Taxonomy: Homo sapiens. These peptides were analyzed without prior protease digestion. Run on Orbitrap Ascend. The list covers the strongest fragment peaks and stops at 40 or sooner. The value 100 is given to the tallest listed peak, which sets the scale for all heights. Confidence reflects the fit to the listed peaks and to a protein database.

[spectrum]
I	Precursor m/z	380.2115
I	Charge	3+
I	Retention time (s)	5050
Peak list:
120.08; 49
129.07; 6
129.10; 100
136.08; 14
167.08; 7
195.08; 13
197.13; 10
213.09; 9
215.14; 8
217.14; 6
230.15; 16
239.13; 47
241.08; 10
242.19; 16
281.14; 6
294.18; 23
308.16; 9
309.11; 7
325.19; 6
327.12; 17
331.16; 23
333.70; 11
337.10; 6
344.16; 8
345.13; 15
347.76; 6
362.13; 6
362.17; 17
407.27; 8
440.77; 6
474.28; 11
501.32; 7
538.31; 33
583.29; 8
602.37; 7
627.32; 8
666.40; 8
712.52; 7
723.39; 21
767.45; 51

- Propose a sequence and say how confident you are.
  * EEITKMLKF [very high, 99%]

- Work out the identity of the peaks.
  767.45 (y6), 120.08 (imm. F), 538.31 (y4), 294.18 (y2), 474.28 (int ITKM), 333.70 (y5^2+), 241.08 (b2-H2O), 407.27 (y3), 666.40 (y5), 501.32 (int KMLK), 325.19 (y5-NH3^2+), 440.77 (y7^2+)

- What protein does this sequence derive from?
  Cysteine protease ATG4C (ATG4C, Q96DT6), residues 399 to 407.